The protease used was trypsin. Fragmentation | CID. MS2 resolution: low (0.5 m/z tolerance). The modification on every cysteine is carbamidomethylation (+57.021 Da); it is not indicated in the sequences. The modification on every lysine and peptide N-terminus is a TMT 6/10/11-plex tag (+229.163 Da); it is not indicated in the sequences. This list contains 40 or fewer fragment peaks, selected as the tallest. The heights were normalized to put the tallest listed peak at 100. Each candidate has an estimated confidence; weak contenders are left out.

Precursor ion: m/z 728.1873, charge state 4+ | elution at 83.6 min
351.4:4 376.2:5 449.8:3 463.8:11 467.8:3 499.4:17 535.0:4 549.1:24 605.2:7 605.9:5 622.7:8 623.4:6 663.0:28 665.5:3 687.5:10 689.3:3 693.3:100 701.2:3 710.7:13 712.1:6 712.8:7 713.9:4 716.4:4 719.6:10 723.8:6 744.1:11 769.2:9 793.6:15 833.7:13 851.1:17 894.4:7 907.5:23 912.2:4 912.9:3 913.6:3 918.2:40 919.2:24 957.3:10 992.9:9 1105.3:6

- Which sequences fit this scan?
  KNPQAVLDVLEFYNSKK [confident]

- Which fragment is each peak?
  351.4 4 b2^2
376.2 5 y1
449.8 3 ?
463.8 11 b4^2
467.8 3 y4^2
499.4 17 b5^2
535.0 4 ?
549.1 24 b6^2
605.2 7 ?
605.9 5 ?
622.7 8 ?
623.4 6 ?
663.0 28 b8^2
665.5 3 ?
687.5 10 y7^2
689.3 3 ?
693.3 100 ?
701.2 3 ?
710.7 13 ?
712.1 6 ?
712.8 7 b9^2
713.9 4 ?
716.4 4 y2-17
719.6 10 ?
723.8 6 prec-18^4
744.1 11 y8^2
769.2 9 b10^2
793.6 15 y9^2
833.7 13 b11^2
851.1 17 y10^2
894.4 7 ?
907.5 23 y11^2 or b12^2
912.2 4 ?
912.9 3 ?
913.6 3 ?
918.2 40 ?
919.2 24 ?
957.3 10 y12^2
992.9 9 y13^2
1105.3 6 y15^2

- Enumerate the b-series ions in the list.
  b2, b4, b5, b6, b8, b9, b10 and b11.

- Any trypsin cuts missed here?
  After K1 and K16; 2 in total.

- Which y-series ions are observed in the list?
  y1, y4, y7, y8, y9, y10, y12, y13 and y15.